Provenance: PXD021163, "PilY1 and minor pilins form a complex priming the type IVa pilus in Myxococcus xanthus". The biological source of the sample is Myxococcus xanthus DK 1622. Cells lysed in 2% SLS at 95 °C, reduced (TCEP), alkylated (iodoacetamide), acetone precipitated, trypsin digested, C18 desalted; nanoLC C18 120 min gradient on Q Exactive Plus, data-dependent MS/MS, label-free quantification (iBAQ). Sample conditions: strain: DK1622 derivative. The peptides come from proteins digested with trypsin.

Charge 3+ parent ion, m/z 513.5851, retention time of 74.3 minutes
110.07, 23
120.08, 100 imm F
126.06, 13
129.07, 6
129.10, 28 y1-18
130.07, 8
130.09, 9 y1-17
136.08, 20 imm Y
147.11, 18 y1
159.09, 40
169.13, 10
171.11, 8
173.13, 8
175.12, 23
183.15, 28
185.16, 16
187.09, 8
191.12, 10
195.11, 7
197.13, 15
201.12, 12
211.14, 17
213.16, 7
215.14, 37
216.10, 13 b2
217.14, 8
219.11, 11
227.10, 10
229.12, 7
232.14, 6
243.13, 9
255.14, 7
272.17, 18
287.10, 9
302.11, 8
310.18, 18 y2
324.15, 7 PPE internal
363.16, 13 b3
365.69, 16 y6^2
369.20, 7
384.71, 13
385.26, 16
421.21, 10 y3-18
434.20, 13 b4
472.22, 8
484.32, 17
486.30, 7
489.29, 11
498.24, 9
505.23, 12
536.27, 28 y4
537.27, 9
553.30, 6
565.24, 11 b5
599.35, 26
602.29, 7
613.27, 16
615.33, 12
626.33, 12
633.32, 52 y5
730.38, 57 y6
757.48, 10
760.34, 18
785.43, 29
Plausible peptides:
* TNFAMMIPPPEYK, probability 0.99
Molecular formula: C71H107N15O19S2
Precursor error: +1.7 ppm
Matched intensity: 40%
Protein: Phosphoenolpyruvate carboxykinase [GTP] (pckG, Q1DCV2)
Location: 266-278
Protein's organism: Myxococcus xanthus
Neutral mass: 1537.733 Da